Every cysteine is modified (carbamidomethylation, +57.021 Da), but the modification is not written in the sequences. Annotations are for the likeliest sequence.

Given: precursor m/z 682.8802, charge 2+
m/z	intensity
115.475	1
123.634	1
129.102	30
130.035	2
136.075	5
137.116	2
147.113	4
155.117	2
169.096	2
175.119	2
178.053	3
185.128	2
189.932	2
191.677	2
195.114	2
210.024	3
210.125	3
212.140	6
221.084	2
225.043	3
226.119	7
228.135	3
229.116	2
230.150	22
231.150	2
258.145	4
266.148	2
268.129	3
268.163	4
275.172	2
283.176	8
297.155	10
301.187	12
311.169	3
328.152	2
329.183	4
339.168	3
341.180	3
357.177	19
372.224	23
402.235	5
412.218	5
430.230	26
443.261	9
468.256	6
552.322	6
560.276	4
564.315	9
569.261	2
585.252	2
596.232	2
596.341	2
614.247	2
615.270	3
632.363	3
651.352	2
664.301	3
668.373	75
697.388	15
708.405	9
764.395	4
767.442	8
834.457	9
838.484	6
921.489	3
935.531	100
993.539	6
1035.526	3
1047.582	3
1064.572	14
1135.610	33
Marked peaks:
129.102  y1-18
147.113  y1
169.096  internal PA
212.140  b2-18
226.119  internal PQ
230.150  b2
231.150  b2 iso1
258.145  y2-17
275.172  y2
283.176  b3-18
297.155  internal PQA
301.187  b3
311.169  internal KAE-18
329.183  internal KAE
372.224  y3
402.235  a4
412.218  b4-18
430.230  b4
443.261  y4
564.315  internal PAVPQA
632.363  y12^2
651.352  y6-17
668.373  y6
697.388  b7
767.442  y7
838.484  y8
935.531  y9
993.539  b10
1064.572  y10
1135.610  y11
Proposed peptide: TKAEPAVPQAPQK [0.99]
Modifications: none
Calculated mass: 1363.7460 Da
Share of listed intensity explained: 76%
Bond coverage: 11 of 12
Protein match: Myosin light chain 6B (MYL6B, P14649)
Location: 34-46
Taxon: Homo sapiens
Precursor neutral mass: 1363.746 Da
Residues whose order the peaks leave open: P8-Q9

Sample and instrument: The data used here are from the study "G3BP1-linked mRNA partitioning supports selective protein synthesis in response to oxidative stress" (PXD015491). Sample organism: Homo sapiens. The sample: strain: PC-3; material: cells; extract: streptavidin pull-down of APEX-biotinylated proteins; silac mix: light empty-vector APEX control and heavy APEX-G3BP1. The digestion used trypsin. These are HCD spectra acquired on Orbitrap Fusion Lumos.